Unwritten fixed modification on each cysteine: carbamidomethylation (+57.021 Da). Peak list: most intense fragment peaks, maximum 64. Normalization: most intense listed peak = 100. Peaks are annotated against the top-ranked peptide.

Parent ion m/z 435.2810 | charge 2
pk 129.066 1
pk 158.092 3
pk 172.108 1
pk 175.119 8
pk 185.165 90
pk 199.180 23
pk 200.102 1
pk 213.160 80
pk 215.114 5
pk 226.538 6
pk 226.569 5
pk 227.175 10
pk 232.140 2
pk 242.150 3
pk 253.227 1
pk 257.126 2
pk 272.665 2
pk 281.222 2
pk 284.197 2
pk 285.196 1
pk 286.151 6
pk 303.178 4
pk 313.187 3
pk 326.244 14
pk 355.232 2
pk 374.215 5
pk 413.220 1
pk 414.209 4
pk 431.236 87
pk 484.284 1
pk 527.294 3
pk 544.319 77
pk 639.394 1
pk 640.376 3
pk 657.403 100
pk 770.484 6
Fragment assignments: 129.066 (internal GA) | 158.092 (y1-NH3) | 175.119 (y1) | 185.165 (a2) | 199.180 (internal II-CO) | 200.102 (internal GAA) | 213.160 (b2) | 215.114 (y2-NH3) | 227.175 (internal II) | 232.140 (y2) | 242.150 (internal LGA) | 257.126 (internal GAAG) | 272.665 (y6^2+) | 284.197 (internal ILG) | 286.151 (y3-NH3) | 303.178 (y3) | 313.187 (internal LGAA) | 326.244 (b3) | 355.232 (internal ILGA) | 374.215 (y4) | 414.209 (y5-NH3) | 431.236 (y5) | 527.294 (y6-NH3) | 544.319 (y6) | 640.376 (y7-NH3) | 657.403 (y7) | 770.484 (y8)
Interpretation: VIILGAAGR
Probability correct: 0.99
PTMs: none | Matched intensity: 96% | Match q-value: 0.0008 | Protein's organism: Fervidobacterium pennivorans | Residues whose order the peaks leave open: none

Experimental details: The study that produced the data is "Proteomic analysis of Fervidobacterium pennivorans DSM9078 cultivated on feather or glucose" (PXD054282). The sample derives from Fervidobacterium pennivorans DSM 9078. The study asks which enzymes the thermophilic anaerobe Fervidobacterium pennivorans DSM 9078 uses to degrade chicken feather keratin. Cells were grown with feather or glucose as the sole carbon source, and both the cellular proteome and the exoproteome were analysed by label-free shotgun proteomics. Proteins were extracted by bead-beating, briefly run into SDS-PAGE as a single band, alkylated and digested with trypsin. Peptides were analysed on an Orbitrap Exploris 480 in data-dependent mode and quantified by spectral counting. Recorded for this sample: strain: DSM 9078; genome: CP003260. For digestion, trypsin was used. The instrument was Orbitrap Exploris 480.